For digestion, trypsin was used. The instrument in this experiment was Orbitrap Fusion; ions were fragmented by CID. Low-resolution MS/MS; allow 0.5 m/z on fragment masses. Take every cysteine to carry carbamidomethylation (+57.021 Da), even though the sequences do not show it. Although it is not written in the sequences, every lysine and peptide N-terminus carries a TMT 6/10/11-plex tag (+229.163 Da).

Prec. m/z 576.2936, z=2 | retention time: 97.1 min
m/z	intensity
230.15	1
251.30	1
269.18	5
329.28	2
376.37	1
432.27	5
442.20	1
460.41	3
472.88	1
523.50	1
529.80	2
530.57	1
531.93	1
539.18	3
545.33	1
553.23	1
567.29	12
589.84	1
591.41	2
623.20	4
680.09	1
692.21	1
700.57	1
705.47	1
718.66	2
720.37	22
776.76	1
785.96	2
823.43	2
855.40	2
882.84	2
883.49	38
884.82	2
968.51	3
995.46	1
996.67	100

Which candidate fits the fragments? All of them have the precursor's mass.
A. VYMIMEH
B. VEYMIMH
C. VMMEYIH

Selected: C, VMMEYIH.

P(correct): 0.99
Assigned peaks:
269.18: y2
432.27: y3
329.28: b1
460.41: b2
591.41: b3
720.37: b4
883.49: b5
996.67: b6
968.51: a6
567.29: prec-H2O^2+